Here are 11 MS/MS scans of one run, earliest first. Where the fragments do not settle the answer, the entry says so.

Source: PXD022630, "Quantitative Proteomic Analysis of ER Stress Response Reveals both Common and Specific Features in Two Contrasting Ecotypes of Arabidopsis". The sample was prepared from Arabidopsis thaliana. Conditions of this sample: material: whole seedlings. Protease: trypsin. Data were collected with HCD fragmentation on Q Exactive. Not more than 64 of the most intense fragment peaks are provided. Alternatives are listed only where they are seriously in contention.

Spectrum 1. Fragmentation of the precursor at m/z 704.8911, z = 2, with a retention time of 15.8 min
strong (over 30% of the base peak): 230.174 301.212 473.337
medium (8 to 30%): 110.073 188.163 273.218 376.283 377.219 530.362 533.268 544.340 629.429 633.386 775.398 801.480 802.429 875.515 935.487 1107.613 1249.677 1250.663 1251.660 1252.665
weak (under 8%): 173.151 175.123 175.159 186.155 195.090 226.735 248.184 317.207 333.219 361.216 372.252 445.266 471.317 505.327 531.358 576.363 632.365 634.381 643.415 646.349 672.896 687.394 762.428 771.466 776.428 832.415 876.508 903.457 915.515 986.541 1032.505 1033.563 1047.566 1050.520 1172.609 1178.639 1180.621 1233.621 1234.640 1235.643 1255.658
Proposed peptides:
1) [+229.1629]-MGDIEGAEK[+229.1629] as its M+1 isotope [confident, 99%]
Ions assigned: y1 (376.283), y2 (505.327), y3 (576.363), y4 (633.386), y5 (762.428), y6 (875.515), y8 (1047.566), b1 (361.216), b3 (533.268), b4 (646.349), b5 (775.398), b6 (832.415), b7 (903.457), b8 (1032.505), a1 (333.219), whole tag (230.174), y4 iso1 (634.381), y6 iso1 (876.508)

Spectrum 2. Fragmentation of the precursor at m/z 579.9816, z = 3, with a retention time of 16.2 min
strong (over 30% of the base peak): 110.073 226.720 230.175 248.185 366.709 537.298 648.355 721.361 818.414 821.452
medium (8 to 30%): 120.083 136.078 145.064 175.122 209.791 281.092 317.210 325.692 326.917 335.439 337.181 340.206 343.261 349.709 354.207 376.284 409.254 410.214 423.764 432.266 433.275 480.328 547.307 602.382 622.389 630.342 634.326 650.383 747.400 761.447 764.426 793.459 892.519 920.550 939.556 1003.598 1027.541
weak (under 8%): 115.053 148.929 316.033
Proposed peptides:
1) [+229.1629]-SYGIGGGVPSSDVSAR [confident, 99%]
Ions assigned: y1 (175.122), y4 (432.266), y6 (634.326), y7 (721.361), y8 (818.414), b1 (317.210), b3 (537.298), b4 (650.383), b6 (764.426), b7 (821.452), a4 (622.389), a7 (793.459), imm. Y (136.078), whole tag (230.175), y4 iso1 (433.275)

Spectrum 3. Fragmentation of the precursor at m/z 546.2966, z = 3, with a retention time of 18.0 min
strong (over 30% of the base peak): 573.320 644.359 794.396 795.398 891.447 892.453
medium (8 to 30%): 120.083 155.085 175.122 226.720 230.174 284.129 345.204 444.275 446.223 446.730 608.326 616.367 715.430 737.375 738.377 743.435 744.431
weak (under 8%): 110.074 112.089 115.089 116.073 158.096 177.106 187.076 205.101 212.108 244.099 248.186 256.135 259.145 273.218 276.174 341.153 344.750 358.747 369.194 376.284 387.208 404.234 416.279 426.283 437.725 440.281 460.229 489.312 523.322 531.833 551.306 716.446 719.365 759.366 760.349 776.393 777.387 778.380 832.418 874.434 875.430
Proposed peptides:
1) [+229.1629]-DVEAVPGEGFQTR as its M+3 isotope [confident, 99%]
Ions assigned: y1 (175.122), y2 (276.174), y3 (404.234), y4 (551.306), y5 (608.326), y6 (737.375), y6(2+) (369.194), y7 (794.396), y8 (891.447), y8(2+) (446.223), b1 (345.204), b2 (444.275), b3 (573.320), b4 (644.359), b5 (743.435), y1-NH3 (158.096), y2-NH3 (259.145), y3-NH3 (387.208), y6-H2O (719.365), y7-H2O (776.393), y8-NH3 (874.434), a2 (416.279), a4 (616.367), a5 (715.430), internal PG (155.085), internal GF-CO (177.106), internal GE (187.076), internal GF (205.101), internal GEG (244.099), internal PGE (284.129), internal PGEG (341.153), imm. R-NH3 (112.089), imm. F (120.083), whole tag (230.174), y8(2+) iso1 (446.730), y6 iso1 (738.377), b5 iso1 (744.431), y7-H2O iso1 (777.387), y7-H2O iso2 (778.380), y7 iso1 (795.398), y8-NH3 iso1 (875.430), y8 iso1 (892.453)

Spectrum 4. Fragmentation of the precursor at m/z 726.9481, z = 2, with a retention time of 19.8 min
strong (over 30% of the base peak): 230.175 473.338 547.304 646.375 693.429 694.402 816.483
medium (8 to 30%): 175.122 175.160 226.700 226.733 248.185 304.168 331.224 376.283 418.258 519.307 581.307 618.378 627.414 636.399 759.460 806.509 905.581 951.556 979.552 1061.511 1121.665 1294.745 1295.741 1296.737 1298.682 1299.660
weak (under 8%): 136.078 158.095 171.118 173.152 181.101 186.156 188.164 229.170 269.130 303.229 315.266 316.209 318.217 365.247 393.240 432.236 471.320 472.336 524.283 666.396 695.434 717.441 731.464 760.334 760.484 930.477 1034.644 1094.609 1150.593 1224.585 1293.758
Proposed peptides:
1) [+229.1629]-TSEVIGYPK[+229.1629] as its M+1 isotope [confident, 99%]
Ions assigned: y1 (376.283), y2 (473.338), y3 (636.399), y4 (693.429), y5 (806.509), y6 (905.581), y8 (1121.665), b1 (331.224), b2 (418.258), b3 (547.304), b4 (646.375), b5 (759.460), b6 (816.483), b7 (979.552), a1 (303.229), a3 (519.307), a4 (618.378), a5 (731.464), a7 (951.556), p-H2O(2+) (717.441), internal IG (171.118), imm. Y (136.078), whole tag (230.175)

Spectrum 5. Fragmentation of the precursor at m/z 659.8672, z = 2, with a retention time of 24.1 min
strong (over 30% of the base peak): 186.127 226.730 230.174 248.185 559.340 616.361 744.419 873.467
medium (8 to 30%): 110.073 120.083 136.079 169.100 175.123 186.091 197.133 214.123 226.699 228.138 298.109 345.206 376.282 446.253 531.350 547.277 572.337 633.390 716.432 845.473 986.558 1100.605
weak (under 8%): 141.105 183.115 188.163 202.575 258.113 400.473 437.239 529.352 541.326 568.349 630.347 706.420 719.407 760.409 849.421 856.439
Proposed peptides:
1) [+229.1629]-DTLGQEINVT [confident, 99%]
Ions assigned: y7 (760.409), b1 (345.206), b2 (446.253), b3 (559.340), b4 (616.361), b5 (744.419), b6 (873.467), b7 (986.558), b8 (1100.605), b3-H2O (541.326), b6-NH3 (856.439), a3 (531.350), a5 (716.432), a6 (845.473), whole tag (230.174)

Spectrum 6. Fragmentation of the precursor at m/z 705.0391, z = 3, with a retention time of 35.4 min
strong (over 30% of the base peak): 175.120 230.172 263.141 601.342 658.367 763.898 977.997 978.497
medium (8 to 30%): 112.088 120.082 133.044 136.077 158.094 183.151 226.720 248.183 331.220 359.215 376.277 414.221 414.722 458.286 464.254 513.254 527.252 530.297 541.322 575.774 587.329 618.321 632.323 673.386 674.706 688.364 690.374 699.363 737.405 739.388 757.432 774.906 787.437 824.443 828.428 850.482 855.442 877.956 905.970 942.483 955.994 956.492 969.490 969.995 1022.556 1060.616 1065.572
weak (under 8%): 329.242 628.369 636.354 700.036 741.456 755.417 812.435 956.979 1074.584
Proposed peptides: unassigned

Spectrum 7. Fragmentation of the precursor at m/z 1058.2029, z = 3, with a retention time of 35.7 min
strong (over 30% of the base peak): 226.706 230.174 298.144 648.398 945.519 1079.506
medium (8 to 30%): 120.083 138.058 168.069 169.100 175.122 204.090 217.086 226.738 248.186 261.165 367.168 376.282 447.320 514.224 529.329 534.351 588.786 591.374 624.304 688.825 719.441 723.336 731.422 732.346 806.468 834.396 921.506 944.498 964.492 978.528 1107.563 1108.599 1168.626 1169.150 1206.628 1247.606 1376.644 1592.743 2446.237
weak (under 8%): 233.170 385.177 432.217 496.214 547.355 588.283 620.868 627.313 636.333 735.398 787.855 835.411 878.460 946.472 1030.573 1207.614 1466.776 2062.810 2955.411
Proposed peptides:
1) [+229.1629]-LADC[+57.0215]SSTDPAESEIFIVEGDSAGGSAK[+229.1629] as its M+1 isotope [confident, 99%]
Ions assigned: y1 (376.282), y2 (447.320), y3 (534.351), y4 (591.374), y5 (648.398), y6 (719.441), y7 (806.468), y8 (921.506), y9 (978.528), y10 (1107.563), y11 (1206.628), y13 (1466.776), b3 (529.329), b7 (964.492), b8 (1079.506), b10 (1247.606), b11 (1376.644), b13 (1592.743), b7-H2O (946.472), internal PA (169.100), internal TD (217.086), internal IF-CO (233.170), internal IF (261.165), internal PAE (298.144), internal TDPA (385.177), internal PAESE (514.224), internal PAESEI (627.313), imm. F (120.083), whole tag (230.174), y11 iso1 (1207.614)

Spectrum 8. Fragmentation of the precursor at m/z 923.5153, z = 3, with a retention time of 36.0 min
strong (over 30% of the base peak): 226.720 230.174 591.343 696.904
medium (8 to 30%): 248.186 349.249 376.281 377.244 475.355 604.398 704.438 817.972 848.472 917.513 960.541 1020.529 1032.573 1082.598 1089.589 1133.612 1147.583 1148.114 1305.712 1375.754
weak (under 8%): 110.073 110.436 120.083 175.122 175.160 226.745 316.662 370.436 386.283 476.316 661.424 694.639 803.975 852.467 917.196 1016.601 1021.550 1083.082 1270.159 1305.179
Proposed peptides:
1) [+229.1629]-FVDISK[+229.1629]EDLELGDEDEVK[+229.1629] as its M+1 isotope [confident, 99%]
Ions assigned: y1 (376.281), y2 (475.355), y3 (604.398), y5 (848.472), y7 (1020.529), y8 (1133.612), y10 (1375.754), y14(2+) (1032.573), b1 (377.244), b2 (476.316), b3 (591.343), b4 (704.438), b8(2+) (696.904), b10(2+) (817.972), b13(2+) (960.541), b15(2+) (1082.598), a1 (349.249), p-H2O(3+) (917.196), p-NH3(3+) (917.513), imm. F (120.083), whole tag (230.174), b15(2+) iso1 (1083.082)

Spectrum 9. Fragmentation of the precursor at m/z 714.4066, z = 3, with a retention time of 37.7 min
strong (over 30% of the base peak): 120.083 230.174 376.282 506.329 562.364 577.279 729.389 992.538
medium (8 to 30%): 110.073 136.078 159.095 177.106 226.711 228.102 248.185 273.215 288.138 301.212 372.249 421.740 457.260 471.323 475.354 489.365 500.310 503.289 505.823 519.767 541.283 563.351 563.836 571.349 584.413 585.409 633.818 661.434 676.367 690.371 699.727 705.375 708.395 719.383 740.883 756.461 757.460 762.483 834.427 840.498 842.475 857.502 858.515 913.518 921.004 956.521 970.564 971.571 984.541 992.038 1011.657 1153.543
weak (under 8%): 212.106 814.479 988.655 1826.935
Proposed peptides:
1) [+229.1629]-AAQATTQDDLLTWVK[+229.1629] with a sodium ion in place of a proton (+21.982 Da) (unlocalised) [probable, 90%]
Ions assigned: y1 (376.282), y2 (475.354), y3 (661.434), y4 (762.483), y6 (988.655), y14(2+) (921.004), b1 (301.212), b2 (372.249), b3 (500.310), b4 (571.349), b9 (1153.543), y9-NH3(2+) (676.367), a1 (273.215), p-H2O(3+) (708.395), imm. W (159.095), whole tag (230.174)

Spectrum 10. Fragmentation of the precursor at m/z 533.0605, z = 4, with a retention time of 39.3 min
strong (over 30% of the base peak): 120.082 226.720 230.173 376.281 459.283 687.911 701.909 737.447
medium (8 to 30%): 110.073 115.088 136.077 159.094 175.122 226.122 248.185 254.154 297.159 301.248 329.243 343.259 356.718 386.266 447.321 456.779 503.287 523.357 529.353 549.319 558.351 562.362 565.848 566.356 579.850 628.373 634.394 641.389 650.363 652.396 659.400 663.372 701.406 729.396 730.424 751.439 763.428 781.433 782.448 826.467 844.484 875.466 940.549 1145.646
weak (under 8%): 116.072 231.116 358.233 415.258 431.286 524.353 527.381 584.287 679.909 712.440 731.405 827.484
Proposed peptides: no reliable match

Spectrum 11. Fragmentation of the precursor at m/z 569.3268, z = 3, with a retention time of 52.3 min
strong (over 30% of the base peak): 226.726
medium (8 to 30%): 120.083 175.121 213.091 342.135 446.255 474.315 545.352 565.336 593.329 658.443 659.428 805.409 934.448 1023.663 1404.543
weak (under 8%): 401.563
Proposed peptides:
1) [+229.1629]-DTFPDELLASVLR as its M+1 isotope [confident, 99%]
Ions assigned: y1 (175.121), y4 (474.315), y5 (545.352), y6 (658.443), b2 (446.255), b3 (593.329), b5 (805.409), b6 (934.448), a3 (565.336), internal PD (213.091), internal PDE (342.135), imm. F (120.083)